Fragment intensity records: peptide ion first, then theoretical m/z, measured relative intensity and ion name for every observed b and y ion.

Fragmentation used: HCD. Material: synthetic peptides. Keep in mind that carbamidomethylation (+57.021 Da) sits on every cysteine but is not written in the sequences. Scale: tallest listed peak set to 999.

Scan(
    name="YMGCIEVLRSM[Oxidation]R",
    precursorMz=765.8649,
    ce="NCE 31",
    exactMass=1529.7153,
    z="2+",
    data=[(175.119,999,"y1"),(295.111,480,"b2"),(322.154,60,"y2"),(352.133,280,"b3"),(389.224,230,"y6^2"),(409.186,240,"y3"),(510.287,50,"y8^2"),(512.163,350,"b4"),(590.302,50,"y9^2"),(618.813,230,"y10^2"),(625.247,110,"b5"),(678.372,80,"y5"),(684.333,160,"y11^2"),(754.290,250,"b6"),(777.440,170,"y6"),(853.358,100,"b7"),(906.483,80,"y7"),(966.442,80,"b8"),(1122.543,220,"b9"),(1209.575,120,"b10"),(1236.619,60,"y10"),(1356.611,200,"b11"),(1367.659,70,"y11")]
)

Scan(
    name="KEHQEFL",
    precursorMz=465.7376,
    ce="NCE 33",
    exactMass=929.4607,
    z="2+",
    data=[(132.102,859,"y1"),(258.145,130,"b2"),(262.135,260,"b4^2"),(279.170,689,"y2"),(326.656,959,"b5^2"),(400.190,609,"b6^2"),(523.262,320,"b4"),(652.305,999,"b5"),(673.330,40,"y5"),(799.373,430,"b6")]
)

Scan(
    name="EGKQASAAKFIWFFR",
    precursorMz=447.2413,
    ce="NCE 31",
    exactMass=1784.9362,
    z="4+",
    data=[(175.119,240,"y1"),(187.071,40,"b2"),(235.132,60,"y3^2"),(315.166,10,"b3"),(322.187,529,"y2"),(328.171,20,"y4^2"),(424.901,30,"y10^3"),(443.225,30,"b4"),(469.256,999,"y3"),(509.769,20,"b10^2"),(514.262,20,"b5"),(522.295,110,"y7^2"),(552.972,20,"y14^3"),(557.813,150,"y8^2"),(593.332,130,"y9^2"),(636.848,150,"y10^2"),(655.335,400,"y4"),(672.367,30,"y11^2"),(743.368,20,"b8"),(768.419,190,"y5"),(915.488,280,"y6"),(1043.583,30,"y7"),(1114.620,20,"y8")]
)

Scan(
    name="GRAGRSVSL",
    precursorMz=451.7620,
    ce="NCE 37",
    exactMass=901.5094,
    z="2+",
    data=[(132.102,571,"y1"),(214.130,238,"b2"),(219.134,856,"y2"),(249.648,571,"b5^2"),(285.167,95,"b3"),(293.164,380,"b6^2"),(342.188,95,"b4"),(342.699,190,"b7^2"),(386.215,428,"b8^2"),(618.357,333,"y6"),(689.394,999,"y7")]
)

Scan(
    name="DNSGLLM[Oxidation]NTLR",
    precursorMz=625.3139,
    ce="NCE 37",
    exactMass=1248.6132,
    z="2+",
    data=[(175.119,555,"y1"),(230.077,943,"b2"),(288.203,259,"y2"),(317.109,130,"b3"),(325.668,19,"y5^2"),(374.131,166,"b4"),(382.210,74,"y6^2"),(389.251,204,"y3"),(438.752,19,"y7^2"),(487.215,55,"b5"),(503.294,703,"y4"),(650.329,888,"y5"),(763.413,999,"y6"),(876.497,185,"y7"),(933.519,333,"y8"),(1020.551,204,"y9")]
)

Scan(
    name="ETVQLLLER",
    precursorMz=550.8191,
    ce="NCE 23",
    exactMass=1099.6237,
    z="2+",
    data=[(175.119,130,"y1"),(231.098,170,"b2"),(304.162,340,"y2"),(330.166,60,"b3"),(386.240,190,"y6^2"),(417.246,829,"y3"),(435.774,280,"y7^2"),(458.225,80,"b4"),(486.298,40,"y8^2"),(530.330,999,"y4"),(571.309,100,"b5"),(643.414,869,"y5"),(684.393,60,"b6"),(771.472,709,"y6"),(797.477,30,"b7"),(870.541,330,"y7")]
)

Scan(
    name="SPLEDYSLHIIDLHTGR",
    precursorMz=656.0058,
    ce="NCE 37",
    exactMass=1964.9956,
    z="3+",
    data=[(175.119,110,"y1"),(185.092,500,"b2"),(232.140,90,"y2"),(235.627,40,"y4^2"),(292.169,40,"y5^2"),(298.176,160,"b3"),(333.188,170,"y3"),(349.683,10,"y6^2"),(406.225,20,"y7^2"),(462.767,20,"y8^2"),(470.247,250,"y4"),(521.746,60,"b9^2"),(531.296,300,"y9^2"),(542.246,60,"b5"),(583.331,859,"y5"),(587.838,60,"y10^2"),(631.354,70,"y11^2"),(698.358,490,"y6"),(705.309,40,"b6"),(712.886,100,"y12^2"),(770.399,110,"y13^2"),(792.341,20,"b7"),(811.442,999,"y7"),(817.415,20,"b14^2"),(834.921,130,"y14^2"),(891.463,120,"y15^2"),(905.425,30,"b8"),(924.526,629,"y8"),(1061.585,410,"y9"),(1174.669,70,"y10"),(1261.701,70,"y11"),(1424.765,20,"y12"),(1539.791,10,"y13")]
)